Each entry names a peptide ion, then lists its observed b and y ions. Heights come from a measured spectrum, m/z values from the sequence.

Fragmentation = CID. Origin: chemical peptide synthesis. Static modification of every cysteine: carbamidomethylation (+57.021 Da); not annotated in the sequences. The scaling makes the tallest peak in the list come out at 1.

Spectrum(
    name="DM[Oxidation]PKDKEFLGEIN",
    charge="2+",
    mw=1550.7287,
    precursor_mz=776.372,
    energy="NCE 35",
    mass=np.array([246.14,263.07,432.21,488.22,532.77,545.29,560.77,589.28,596.81,603.24,645.34,653.80,692.36,710.34,718.86,731.34,821.40,860.38,949.50,1007.45,1064.53,1120.53,1177.56,1192.62,1289.67,1306.60]),
    height=np.array([0.090,0.100,0.040,0.020,0.010,0.050,0.050,0.030,0.050,0.090,0.530,0.260,0.080,0.910,1.000,0.050,0.020,0.060,0.090,0.120,0.080,0.220,0.040,0.020,0.160,0.080]),
    label=["y2","b2","y4","b4","y9^2+","y5","b9^2+","b10^2+","y10^2+","b5","y11^2+","b11^2+","y6","b12^2+","y12^2+","b6","y7","b7","y8","b8","y9","b9","b10","y10","y11","b11"]
)

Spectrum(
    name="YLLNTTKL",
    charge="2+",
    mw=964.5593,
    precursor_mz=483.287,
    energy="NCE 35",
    mass=np.array([260.20,277.15,345.21,361.24,390.24,417.74,462.29,504.28,576.34,605.33,689.42,706.38,834.47]),
    height=np.array([0.040,0.390,0.030,0.040,0.110,0.170,0.060,0.040,0.210,0.020,1.000,0.090,0.180]),
    label=["y2","b2","y6^2+","y3","b3","b7^2+","y4","b4","y5","b5","y6","b6","b7"]
)

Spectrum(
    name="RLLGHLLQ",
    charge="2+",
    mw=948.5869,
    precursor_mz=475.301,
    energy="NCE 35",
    mass=np.array([147.08,260.16,270.19,284.17,289.18,340.71,345.72,373.24,383.28,397.25,402.27,440.30,510.30,567.32,577.36,680.41,690.44,793.49,803.53]),
    height=np.array([0.133,0.253,0.027,0.027,0.173,0.013,1.000,0.067,0.120,0.093,0.867,0.053,0.040,0.093,0.307,0.040,0.480,0.080,0.547]),
    label=["y1","y2","b2","y5^2+","b5^2+","y6^2+","b6^2+","y3","b3","y7^2+","b7^2+","b4","y4","y5","b5","y6","b6","y7","b7"]
)

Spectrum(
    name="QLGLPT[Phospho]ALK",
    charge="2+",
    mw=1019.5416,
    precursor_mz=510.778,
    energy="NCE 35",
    mass=np.array([147.11,242.15,256.63,260.20,299.17,331.23,390.21,412.26,446.75,609.30,690.32,722.38,761.36,779.41,874.44,892.49]),
    height=np.array([0.050,0.070,0.010,0.040,0.010,0.030,0.150,0.110,0.870,1.000,0.020,0.010,0.120,0.160,0.180,0.130]),
    label=["y1","b2","y4^2+","y2","b3","y3","y7^2+","b4","y8^2+","y5","b6","y6","b7","y7","b8","y8"]
)

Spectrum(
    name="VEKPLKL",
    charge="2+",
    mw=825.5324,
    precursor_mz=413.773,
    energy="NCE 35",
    mass=np.array([132.10,229.12,260.20,299.72,348.23,357.21,364.24,373.28,454.27,470.33,567.35,598.43,695.45,727.47]),
    height=np.array([0.050,0.430,0.120,0.200,0.540,0.360,0.130,0.020,0.010,0.610,0.140,1.000,0.160,0.200]),
    label=["y1","b2","y2","y5^2+","b6^2+","b3","y6^2+","y3","b4","y4","b5","y5","b6","y6"]
)

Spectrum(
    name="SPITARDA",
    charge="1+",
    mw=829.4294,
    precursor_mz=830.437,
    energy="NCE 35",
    mass=np.array([298.18,361.18,399.22,432.22,470.26,533.27,626.36,646.35,741.39,743.40]),
    height=np.array([0.070,0.050,0.130,0.090,0.090,0.110,0.530,0.130,1.000,0.080]),
    label=["b3","y3","b4","y4","b5","y5","b6","y6","b7","y7"]
)

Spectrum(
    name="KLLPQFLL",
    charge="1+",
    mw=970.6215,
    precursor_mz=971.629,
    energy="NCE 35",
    mass=np.array([355.27,580.38,617.37,727.45,730.45,840.53,843.53]),
    height=np.array([0.040,0.070,1.000,0.360,0.230,0.690,0.040]),
    label=["b3","b5","y5","b6","y6","b7","y7"]
)

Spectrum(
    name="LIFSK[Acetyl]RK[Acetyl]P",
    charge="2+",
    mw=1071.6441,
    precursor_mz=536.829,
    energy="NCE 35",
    mass=np.array([227.18,286.18,374.24,423.75,442.28,461.28,479.30,612.38,631.38,699.41,787.48,846.48,957.59]),
    height=np.array([0.150,0.020,0.080,1.000,0.090,0.040,0.850,0.060,0.030,0.270,0.030,0.430,0.280]),
    label=["b2","y2","b3","y6^2+","y3","b4","b7^2+","y4","b5","y5","b6","y6","b7"]
)